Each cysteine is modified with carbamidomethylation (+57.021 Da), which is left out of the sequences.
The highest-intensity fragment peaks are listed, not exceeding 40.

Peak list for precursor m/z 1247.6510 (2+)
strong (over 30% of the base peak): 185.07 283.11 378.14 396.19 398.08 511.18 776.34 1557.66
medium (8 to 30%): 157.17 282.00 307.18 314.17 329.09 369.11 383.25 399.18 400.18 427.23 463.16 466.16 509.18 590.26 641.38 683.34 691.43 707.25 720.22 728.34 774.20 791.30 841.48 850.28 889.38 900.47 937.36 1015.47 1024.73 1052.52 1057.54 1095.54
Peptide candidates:
1. AIEIDPNAILTYQYLGEVLACK 0.90
Formula: C113H180N26O35S
Calculated monoisotopic mass: 2493.2825 Da
Mass error: +2.0 ppm
Matched intensity: 32%
Bond coverage: 10 of 21
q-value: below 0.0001
From protein: TPR repeat (Tery_1499, Q115N9)
Position in protein: 137-158
Precursor neutral mass: 2493.287 Da
Peak identities:
y2: 307.18
y3: 378.14
y5: 590.26
y7: 776.34
y8: 889.38
y9: 1052.52
y13: 1557.66
b2: 185.07
b3: 314.17
b4: 427.23
b9: 937.36
a2: 157.17

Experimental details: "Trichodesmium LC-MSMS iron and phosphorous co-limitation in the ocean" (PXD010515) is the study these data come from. The sample was prepared from Trichodesmium erythraeum IMS101. Experimental condition: strain: IMS101. The proteins had been digested by trypsin. Data acquired on Orbitrap Fusion. Fragment m/z values are accurate only to about 0.5.